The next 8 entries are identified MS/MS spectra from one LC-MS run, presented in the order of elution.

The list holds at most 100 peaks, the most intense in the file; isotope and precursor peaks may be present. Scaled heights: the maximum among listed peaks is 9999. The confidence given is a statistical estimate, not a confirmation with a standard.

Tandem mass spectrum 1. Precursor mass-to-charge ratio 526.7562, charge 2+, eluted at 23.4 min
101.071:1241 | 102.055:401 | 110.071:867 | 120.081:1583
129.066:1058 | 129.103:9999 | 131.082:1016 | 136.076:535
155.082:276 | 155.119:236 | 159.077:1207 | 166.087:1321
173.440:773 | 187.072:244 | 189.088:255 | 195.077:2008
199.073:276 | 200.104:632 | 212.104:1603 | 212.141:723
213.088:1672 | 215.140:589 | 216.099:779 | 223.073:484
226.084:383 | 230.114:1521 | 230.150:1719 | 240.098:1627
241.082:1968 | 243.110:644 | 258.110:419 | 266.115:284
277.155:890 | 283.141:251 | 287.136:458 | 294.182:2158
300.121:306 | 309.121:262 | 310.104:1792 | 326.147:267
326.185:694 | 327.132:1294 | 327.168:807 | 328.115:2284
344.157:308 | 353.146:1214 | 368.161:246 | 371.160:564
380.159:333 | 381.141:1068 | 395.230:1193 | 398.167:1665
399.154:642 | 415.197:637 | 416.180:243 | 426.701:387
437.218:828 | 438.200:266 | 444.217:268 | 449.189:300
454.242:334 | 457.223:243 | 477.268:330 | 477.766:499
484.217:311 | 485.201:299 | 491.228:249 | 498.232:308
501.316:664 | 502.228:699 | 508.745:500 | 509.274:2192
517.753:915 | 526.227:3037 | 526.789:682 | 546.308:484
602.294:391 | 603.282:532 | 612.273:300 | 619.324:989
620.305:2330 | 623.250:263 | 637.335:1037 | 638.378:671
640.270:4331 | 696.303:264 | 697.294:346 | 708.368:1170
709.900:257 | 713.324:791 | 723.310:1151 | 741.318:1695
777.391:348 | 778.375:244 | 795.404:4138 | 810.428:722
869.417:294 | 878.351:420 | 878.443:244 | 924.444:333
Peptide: QESAQNTKF
P(correct): 0.99
Peak labels: 166.087 = y1, 294.182 = y2, 395.230 = y3, 509.274 = y4, 637.335 = y5, 708.368 = y6, 795.404 = y7, 924.444 = y8, 258.110 = b2, 416.180 = b4, 444.217 = b8++, 277.155 = y2-NH3, 619.324 = y5-H2O, 620.305 = y5-NH3, 777.391 = y7-H2O, 778.375 = y7-NH3, 240.098 = b2-H2O, 241.082 = b2-NH3, 327.132 = b3-H2O, 328.115 = b3-NH3, 398.167 = b4-H2O, 399.154 = b4-NH3, 640.270 = b6-H2O, 741.318 = b7-H2O, 869.417 = b8-H2O, 101.071 = a1, 230.114 = a2, 517.753 = parent-H2O++, 131.082 = internal SA-CO, 159.077 = internal SA, 200.104 = internal AQ, 212.141 = internal TK-H2O, 216.099 = internal NT, 230.150 = internal TK, 243.110 = internal QN, 287.136 = internal SAQ, 326.147 = internal QNT-H2O, 344.157 = internal QNT, 415.197 = internal AQNT, 102.055 = imm E, 120.081 = imm F

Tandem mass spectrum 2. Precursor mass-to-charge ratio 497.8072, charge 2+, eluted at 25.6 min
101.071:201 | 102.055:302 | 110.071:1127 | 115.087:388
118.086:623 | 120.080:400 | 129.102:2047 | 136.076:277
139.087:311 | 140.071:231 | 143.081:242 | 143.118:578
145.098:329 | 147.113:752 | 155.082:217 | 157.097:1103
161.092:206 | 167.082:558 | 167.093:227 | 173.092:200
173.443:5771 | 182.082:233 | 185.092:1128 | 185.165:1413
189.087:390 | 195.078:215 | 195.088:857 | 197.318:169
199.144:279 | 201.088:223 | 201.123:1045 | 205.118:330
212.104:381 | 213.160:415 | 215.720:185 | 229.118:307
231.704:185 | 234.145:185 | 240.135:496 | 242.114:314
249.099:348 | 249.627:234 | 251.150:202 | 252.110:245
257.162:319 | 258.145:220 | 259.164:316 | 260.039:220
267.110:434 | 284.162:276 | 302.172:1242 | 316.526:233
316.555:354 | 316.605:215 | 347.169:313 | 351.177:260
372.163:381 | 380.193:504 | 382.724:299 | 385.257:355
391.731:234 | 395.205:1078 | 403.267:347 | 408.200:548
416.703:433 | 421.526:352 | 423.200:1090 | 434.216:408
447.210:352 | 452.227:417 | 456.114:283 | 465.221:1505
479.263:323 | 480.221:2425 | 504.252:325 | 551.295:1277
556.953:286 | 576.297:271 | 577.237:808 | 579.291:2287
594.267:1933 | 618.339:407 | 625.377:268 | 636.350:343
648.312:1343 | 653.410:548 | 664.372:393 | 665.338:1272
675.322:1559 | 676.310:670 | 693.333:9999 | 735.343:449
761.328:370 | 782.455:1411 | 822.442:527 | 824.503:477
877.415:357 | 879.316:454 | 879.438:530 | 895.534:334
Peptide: VIEHLKQK
P(correct): 0.90
Peak labels: 147.113 = y1, 403.267 = y3, 653.410 = y5, 782.455 = y6, 391.731 = y6++, 895.534 = y7, 213.160 = b2, 479.263 = b4, 240.135 = b4++, 129.102 = y1-H2O, 257.162 = y2-H2O, 258.145 = y2-NH3, 385.257 = y3-H2O, 382.724 = y6-H2O++, 185.165 = a2, 101.071 = imm Q, 102.055 = imm E, 110.071 = imm H
Apparently also in the isolation window: VEGHGVNPSV [z=2] - 118.086 = y1, 205.118 = y2, 229.118 = b2, 302.172 = y3, 423.200 = b4, 480.221 = b5, 579.291 = b6, 693.333 = b7, 877.415 = b9

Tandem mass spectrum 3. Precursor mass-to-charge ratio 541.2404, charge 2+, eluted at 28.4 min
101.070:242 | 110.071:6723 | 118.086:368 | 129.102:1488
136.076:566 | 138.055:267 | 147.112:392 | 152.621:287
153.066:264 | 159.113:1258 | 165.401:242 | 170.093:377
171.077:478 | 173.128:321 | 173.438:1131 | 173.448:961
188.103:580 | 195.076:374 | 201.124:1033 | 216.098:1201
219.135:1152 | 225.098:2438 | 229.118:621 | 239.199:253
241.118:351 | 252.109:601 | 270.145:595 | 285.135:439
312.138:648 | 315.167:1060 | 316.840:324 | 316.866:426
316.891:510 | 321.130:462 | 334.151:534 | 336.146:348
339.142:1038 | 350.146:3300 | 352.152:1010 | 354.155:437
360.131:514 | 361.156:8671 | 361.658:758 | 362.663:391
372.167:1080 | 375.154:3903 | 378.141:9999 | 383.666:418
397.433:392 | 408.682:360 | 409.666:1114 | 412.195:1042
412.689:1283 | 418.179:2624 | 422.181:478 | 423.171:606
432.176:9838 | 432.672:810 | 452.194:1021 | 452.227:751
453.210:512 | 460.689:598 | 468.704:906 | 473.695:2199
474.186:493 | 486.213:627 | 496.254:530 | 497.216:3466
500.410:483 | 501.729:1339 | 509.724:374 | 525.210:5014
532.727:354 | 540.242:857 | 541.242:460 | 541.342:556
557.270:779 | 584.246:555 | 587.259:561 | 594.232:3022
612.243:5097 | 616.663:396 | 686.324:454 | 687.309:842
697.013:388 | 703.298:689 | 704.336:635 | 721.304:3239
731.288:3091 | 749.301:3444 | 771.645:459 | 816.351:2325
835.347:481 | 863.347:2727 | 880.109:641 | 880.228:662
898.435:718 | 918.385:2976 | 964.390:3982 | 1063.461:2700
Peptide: [Gln->pyro-Glu]-QEHFSHNTV
P(correct): 0.99
Peak labels: 118.086 = y1, 219.135 = y2, 557.270 = y5, 704.336 = y6, 378.141 = b3, 525.210 = b4, 612.243 = b5, 749.301 = b6, 375.154 = b6++, 863.347 = b7, 432.176 = b7++, 964.390 = b8, 201.124 = y2-H2O, 315.167 = y3-H2O, 452.227 = y4-H2O, 453.210 = y4-NH3, 686.324 = y6-H2O, 687.309 = y6-NH3, 412.195 = y7-H2O++, 412.689 = y7-NH3++, 360.131 = b3-H2O, 594.232 = b5-H2O, 731.288 = b6-H2O, 423.171 = b7-H2O++, 473.695 = b8-H2O++, 474.186 = b8-NH3++, 350.146 = a3, 497.216 = a4, 584.246 = a5, 721.304 = a6, 835.347 = a7, 532.727 = parent-NH3++, 541.242 = parent++, 188.103 = internal NT-CO, 216.098 = internal NT, 225.098 = internal SH, 252.109 = internal HN, 285.135 = internal HF, 321.130 = internal SHN-H2O, 339.142 = internal SHN, 354.155 = internal HFS-H2O, 372.167 = internal HFS, 486.213 = internal FSHN, 101.070 = imm Q, 110.071 = imm H

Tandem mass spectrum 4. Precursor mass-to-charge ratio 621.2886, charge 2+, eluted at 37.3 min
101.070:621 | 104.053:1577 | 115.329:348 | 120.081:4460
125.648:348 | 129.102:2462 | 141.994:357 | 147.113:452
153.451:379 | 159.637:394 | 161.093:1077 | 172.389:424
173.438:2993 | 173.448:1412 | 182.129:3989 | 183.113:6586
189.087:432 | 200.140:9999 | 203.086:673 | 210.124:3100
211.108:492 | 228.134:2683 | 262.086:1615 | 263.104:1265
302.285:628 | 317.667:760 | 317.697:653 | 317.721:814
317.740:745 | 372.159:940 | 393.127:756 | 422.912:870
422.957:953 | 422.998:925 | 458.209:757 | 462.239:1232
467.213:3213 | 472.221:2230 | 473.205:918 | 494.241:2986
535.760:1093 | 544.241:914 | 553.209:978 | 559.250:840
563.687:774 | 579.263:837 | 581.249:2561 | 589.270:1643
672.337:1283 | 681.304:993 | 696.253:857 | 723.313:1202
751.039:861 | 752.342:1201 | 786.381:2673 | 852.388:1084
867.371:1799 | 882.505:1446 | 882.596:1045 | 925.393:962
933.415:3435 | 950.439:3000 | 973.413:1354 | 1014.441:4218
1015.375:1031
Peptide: QVFDAKNM[Oxidation]MAA
P(correct): 0.99
Peak labels: 161.093 = y2, 553.209 = y5, 681.304 = y6, 752.342 = y7, 867.371 = y8, 1014.441 = y9, 228.134 = b2, 950.439 = b8, 210.124 = b2-H2O, 211.108 = b2-NH3, 472.221 = b4-H2O, 473.205 = b4-NH3, 544.241 = b5-NH3, 672.337 = b6-NH3, 786.381 = b7-NH3, 933.415 = b8-NH3, 467.213 = b8-NH3++, 101.070 = a1, 200.140 = a2, 203.086 = internal MA, 262.086 = internal NM[Oxidation], 263.104 = internal FD, 393.127 = internal NM[Oxidation]M, 104.053 = imm M, 120.081 = imm F

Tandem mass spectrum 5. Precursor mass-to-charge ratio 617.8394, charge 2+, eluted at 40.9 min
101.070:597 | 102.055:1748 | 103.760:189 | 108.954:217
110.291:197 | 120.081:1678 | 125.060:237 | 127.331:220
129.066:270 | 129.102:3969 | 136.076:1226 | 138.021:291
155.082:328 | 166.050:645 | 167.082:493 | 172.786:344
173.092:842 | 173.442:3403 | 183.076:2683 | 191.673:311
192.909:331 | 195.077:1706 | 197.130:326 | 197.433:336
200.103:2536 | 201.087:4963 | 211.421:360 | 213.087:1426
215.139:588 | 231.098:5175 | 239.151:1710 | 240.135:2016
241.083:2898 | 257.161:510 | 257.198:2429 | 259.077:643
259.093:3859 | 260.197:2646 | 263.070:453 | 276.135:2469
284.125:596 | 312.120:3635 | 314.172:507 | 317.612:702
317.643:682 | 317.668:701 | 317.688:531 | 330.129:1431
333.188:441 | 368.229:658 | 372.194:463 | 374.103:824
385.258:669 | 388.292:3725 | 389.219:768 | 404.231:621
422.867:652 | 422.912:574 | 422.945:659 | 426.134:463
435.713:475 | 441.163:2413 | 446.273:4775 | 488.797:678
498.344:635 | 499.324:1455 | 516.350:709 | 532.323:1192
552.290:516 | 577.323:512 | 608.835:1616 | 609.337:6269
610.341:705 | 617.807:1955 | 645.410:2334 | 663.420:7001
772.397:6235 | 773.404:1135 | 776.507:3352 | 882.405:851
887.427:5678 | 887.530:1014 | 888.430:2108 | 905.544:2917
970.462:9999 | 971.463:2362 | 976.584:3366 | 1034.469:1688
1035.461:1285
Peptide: EEAEIFQKKL
P(correct): 0.99
Peak labels: 260.197 = y2, 388.292 = y3, 516.350 = y4, 663.420 = y5, 776.507 = y6, 905.544 = y7, 976.584 = y8, 488.797 = y8++, 259.093 = b2, 330.129 = b3, 552.290 = b9++, 498.344 = y4-H2O, 499.324 = y4-NH3, 887.530 = y7-H2O, 241.083 = b2-H2O, 312.120 = b3-H2O, 441.163 = b4-H2O, 102.055 = a1, 231.098 = a2, 608.835 = parent-H2O++, 314.172 = internal AEI, 385.258 = internal QKK, 389.219 = internal IFQ, 404.231 = internal FQK, 532.323 = internal FQKK, 101.070 = imm Q, 120.081 = imm F
Apparently also in the isolation window: AQM[Oxidation]DYYGTRL [z=2] - 200.103 = b2, 446.273 = y4, 609.337 = y5, 772.397 = y6, 887.427 = y7, 1034.469 = y8

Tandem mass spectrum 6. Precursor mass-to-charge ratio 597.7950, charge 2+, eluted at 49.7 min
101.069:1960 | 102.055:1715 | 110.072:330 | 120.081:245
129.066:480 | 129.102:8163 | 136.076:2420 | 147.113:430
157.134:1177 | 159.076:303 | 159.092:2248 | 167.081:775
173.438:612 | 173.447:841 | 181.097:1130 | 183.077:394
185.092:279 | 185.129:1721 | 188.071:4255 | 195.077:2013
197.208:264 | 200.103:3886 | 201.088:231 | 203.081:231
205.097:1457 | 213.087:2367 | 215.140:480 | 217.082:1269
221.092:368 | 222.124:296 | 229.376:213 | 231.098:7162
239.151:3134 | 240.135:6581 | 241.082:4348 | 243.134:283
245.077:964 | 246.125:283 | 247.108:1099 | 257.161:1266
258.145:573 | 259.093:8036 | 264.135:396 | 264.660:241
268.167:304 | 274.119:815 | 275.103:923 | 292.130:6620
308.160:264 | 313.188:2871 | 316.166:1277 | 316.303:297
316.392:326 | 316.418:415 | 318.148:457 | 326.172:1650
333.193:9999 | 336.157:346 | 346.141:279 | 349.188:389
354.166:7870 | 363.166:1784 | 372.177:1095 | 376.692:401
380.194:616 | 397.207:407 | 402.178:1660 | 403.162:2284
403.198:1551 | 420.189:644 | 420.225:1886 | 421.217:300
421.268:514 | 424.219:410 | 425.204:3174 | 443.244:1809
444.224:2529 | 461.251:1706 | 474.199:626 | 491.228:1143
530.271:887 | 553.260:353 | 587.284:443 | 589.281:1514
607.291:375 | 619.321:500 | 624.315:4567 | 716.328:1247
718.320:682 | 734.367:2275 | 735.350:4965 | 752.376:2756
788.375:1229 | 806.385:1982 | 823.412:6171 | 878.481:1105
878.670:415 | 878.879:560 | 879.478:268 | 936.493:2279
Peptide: EELAQYQKW
P(correct): 0.99
Peak labels: 205.097 = y1, 333.193 = y2, 461.251 = y3, 624.315 = y4, 752.376 = y5, 376.692 = y5++, 823.412 = y6, 936.493 = y7, 259.093 = b2, 372.177 = b3, 316.166 = y2-NH3, 443.244 = y3-H2O, 444.224 = y3-NH3, 607.291 = y4-NH3, 735.350 = y5-NH3, 806.385 = y6-NH3, 241.082 = b2-H2O, 354.166 = b3-H2O, 425.204 = b4-H2O, 553.260 = b5-H2O, 716.328 = b6-H2O, 102.055 = a1, 231.098 = a2, 589.281 = parent-NH3++, 157.134 = internal LA-CO, 185.129 = internal LA, 200.103 = internal AQ, 215.140 = internal EL-CO, 243.134 = internal EL, 257.161 = internal QK, 264.135 = internal QY-CO, 292.130 = internal QY, 313.188 = internal LAQ, 363.166 = internal AQY, 420.189 = internal QYQ, 420.225 = internal YQK, 491.228 = internal AQYQ, 136.076 = imm Y, 159.092 = imm W

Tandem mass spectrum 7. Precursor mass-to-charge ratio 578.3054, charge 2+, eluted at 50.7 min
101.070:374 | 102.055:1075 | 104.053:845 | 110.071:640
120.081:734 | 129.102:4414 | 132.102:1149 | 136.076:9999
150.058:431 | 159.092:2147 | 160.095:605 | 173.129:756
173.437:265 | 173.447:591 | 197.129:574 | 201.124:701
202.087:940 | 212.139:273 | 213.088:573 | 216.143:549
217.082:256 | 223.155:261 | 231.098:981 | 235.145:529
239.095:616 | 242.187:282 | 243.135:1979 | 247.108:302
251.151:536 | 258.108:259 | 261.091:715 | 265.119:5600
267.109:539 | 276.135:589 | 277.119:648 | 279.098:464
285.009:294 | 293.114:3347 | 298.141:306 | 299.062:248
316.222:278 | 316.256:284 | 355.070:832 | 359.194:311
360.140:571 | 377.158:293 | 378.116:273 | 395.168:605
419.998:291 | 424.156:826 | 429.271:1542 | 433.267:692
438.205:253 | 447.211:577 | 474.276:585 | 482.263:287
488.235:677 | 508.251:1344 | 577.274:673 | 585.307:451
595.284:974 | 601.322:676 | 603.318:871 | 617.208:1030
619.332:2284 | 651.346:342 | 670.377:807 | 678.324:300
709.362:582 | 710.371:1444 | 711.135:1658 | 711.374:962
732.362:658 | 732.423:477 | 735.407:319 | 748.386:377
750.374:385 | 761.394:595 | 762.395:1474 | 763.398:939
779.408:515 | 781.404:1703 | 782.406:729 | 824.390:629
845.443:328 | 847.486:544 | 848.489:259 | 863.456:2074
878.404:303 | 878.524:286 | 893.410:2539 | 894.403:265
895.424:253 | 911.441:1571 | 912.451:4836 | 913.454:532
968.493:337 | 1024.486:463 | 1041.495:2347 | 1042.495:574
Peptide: HEQLSTQSLI
P(correct): 0.90
Peak labels: 132.102 = y1, 267.109 = b2, 395.168 = b3, 508.251 = b4, 595.284 = b5, 824.390 = b7, 377.158 = b3-H2O, 678.324 = b6-H2O, 893.410 = b8-H2O, 447.211 = b8-H2O++, 101.070 = imm Q, 102.055 = imm E, 110.071 = imm H

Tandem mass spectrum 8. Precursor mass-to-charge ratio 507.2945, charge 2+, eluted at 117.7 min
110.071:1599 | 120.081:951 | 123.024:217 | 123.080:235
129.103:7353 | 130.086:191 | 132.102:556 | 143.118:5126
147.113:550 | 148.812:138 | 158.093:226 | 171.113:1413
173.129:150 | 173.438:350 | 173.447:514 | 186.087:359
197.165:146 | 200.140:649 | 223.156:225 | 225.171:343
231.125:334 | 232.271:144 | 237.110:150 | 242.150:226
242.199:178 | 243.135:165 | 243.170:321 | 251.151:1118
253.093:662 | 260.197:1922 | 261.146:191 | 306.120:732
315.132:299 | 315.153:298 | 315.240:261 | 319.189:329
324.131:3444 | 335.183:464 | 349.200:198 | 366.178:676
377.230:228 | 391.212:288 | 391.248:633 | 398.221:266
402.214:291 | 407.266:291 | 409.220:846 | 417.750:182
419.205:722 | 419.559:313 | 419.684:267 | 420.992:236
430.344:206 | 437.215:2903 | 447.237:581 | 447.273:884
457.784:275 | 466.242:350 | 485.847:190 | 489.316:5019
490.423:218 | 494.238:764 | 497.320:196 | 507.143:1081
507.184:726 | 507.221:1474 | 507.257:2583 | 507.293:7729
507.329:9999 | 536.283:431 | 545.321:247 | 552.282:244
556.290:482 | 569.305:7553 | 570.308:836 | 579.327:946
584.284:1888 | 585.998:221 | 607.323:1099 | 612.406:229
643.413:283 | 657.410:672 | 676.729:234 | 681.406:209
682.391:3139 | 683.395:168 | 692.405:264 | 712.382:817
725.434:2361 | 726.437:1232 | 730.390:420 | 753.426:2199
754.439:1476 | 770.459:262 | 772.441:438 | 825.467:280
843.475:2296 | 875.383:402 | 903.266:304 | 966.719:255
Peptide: AVADHLFKL
P(correct): 0.99
Peak labels: 132.102 = y1, 260.197 = y2, 407.266 = y3, 657.410 = y5, 772.441 = y6, 843.475 = y7, 171.113 = b2, 242.150 = b3, 494.238 = b5, 607.323 = b6, 243.170 = y2-NH3, 825.467 = y7-H2O, 143.118 = a2, 466.242 = a5, 579.327 = a6, 507.293 = parent++, 324.131 = internal ADH, 366.178 = internal DHL, 398.221 = internal HLF, 437.215 = internal ADHL, 110.071 = imm H, 120.081 = imm F

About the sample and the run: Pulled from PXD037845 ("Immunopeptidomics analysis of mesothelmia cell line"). The material is from Homo sapiens. These peptides were analyzed without prior protease digestion. Acquired on Orbitrap Fusion.